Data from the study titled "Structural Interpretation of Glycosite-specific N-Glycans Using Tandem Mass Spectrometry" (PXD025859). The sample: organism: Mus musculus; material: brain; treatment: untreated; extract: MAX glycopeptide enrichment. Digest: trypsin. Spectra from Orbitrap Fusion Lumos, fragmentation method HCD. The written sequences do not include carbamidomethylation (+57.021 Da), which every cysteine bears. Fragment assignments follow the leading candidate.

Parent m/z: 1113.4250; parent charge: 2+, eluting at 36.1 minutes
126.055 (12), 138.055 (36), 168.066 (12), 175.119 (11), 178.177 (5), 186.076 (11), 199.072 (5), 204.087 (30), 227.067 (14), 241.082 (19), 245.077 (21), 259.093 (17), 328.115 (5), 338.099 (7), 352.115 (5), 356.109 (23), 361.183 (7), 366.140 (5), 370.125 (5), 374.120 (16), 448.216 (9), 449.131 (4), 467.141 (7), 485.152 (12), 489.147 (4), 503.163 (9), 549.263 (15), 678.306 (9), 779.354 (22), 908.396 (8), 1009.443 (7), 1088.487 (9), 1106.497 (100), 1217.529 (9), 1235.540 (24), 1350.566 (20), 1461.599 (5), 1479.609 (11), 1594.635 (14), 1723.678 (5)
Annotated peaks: 175.119 = y1; 227.067 = b2-H2O; 241.082 = int(EE-H2O); 245.077 = b2; 259.093 = int(EE); 356.109 = b3-H2O; 361.183 = y3; 374.120 = b3; 448.216 = y4; 485.152 = b4-H2O; 489.147 = int(EDED); 503.163 = b4; 549.263 = y5; 678.306 = y6; 779.354 = y7; 908.396 = y8; 1009.443 = y9; 1088.487 = y10-H2O; 1106.497 = y10; 1217.529 = y11-H2O; 1235.540 = y11; 1350.566 = y12; 1461.599 = y13-H2O; 1479.609 = y13; 1594.635 = y14; 1723.678 = y15
Candidates:
- EDEEEDEDEPTETETSGER [0.90]
PTMs: none
Molecular formula: C85H128N22O48
Theoretical neutral mass: 2224.8251 Da
Cleavages seen: 16 of 18
Residues whose order the peaks leave open: E1-D2, G17-E18